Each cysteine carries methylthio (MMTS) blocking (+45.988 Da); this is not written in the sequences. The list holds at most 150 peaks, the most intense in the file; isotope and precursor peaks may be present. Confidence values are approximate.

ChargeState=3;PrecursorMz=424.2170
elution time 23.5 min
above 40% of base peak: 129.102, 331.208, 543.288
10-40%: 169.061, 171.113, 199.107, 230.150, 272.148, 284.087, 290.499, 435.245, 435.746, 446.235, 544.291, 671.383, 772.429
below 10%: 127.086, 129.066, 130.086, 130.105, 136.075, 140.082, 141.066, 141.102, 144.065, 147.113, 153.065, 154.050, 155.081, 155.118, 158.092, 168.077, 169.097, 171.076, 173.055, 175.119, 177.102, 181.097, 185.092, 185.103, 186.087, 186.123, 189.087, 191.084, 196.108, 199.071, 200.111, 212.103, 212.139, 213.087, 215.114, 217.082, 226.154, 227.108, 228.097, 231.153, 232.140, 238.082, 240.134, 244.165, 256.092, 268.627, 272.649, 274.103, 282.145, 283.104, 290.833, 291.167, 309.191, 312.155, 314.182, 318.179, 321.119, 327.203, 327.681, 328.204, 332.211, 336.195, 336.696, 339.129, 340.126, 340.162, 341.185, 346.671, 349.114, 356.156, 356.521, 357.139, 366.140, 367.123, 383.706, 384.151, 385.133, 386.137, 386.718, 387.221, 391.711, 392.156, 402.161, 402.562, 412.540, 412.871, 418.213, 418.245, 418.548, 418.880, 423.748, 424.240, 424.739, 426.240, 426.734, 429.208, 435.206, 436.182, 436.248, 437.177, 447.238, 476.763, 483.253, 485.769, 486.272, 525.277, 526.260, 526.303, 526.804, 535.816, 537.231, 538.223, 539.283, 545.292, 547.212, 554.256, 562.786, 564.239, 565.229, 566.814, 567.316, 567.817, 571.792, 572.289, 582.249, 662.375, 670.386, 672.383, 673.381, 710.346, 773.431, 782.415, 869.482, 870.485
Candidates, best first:
#1 QGDTPTKPDVGR (confidence 0.99)
Calculated mass: 1269.6313 Da; Precursor mass error: -1.7 ppm; Intensity explained: 67%; Backbone bonds with an ion: 11 of 11; Protein: non-specific serine/threonine protein kinase (AXG93_2587s1380, A0A176WSA1); Observed mass: 1269.629 Da
Fragment matches: 543.29 is y5 | 331.21 is y3 | 435.25 is y8++ | 272.15 is y5++ | 544.29 is y5 iso1 | 446.24 is y4 | 671.38 is y6 | 772.43 is y7 | 230.15 is internal TK | 171.11 is internal TP-CO | 199.11 is internal TP | 435.75 is y8++ iso1 | 284.09 is b3-NH3 | 169.06 is b2-NH3 | 384.15 is b4-H2O | 336.20 is y6++ | 175.12 is y1 | 189.09 is internal DT-CO | 327.20 is internal PTK | 332.21 is y3 iso1 | 283.10 is b3-H2O | 385.13 is b4-NH3 | 386.72 is y7++ | 232.14 is y2 | 418.21 is parent-H2O+++ | 217.08 is internal DT | 213.09 is internal PD | 272.65 is y5++ iso1 | 869.48 is y8 | 485.77 is y9++ | 773.43 is y7 iso1 | 212.14 is internal TK-H2O | 672.38 is y6 iso1 | 158.09 is a2 | 582.25 is b6-H2O | 168.08 is b2-H2O | 336.70 is y6++ iso1 | 710.35 is b7-H2O | 526.26 is y5-NH3 | 215.11 is y2-NH3 | 312.16 is internal PDV | 447.24 is y4 iso1 | 486.27 is y9++ iso1 | 545.29 is y5 iso2 | 418.55 is parent-H2O+++ iso1 | 436.25 is y8++ iso2 | 571.79 is y11++ | 314.18 is y3-NH3 | 256.09 is internal GDT-H2O | 309.19 is internal PTK-H2O | 181.10 is internal TP-H2O | 185.09 is internal PD-CO | 173.06 is internal GD | 539.28 is internal PTKPD | 274.10 is internal GDT | 870.49 is y8 iso1 | 327.68 is y6-NH3++ | 429.21 is y4-NH3 | 426.24 is y8-H2O++ | 387.22 is y7++ iso1 | 186.09 is b2 | 199.07 is internal DT-H2O | 386.14 is b4-NH3 iso1 | 200.11 is internal TP iso1 | 562.79 is y11-H2O++ | 572.29 is y11++ iso1 | 226.15 is internal KP | 402.16 is b4 | 525.28 is y5-H2O | 328.20 is internal PTK iso1 | 673.38 is y6 iso2 | 426.73 is y8-NH3++ | 476.76 is y9-H2O++ | 418.88 is parent-H2O+++ iso2 | 231.15 is internal TK iso1

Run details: In terms of species, the sample is from Marchantia polymorpha. The proteins underwent trypsin digestion. Instrument: Orbitrap Exploris 480; fragmentation: HCD.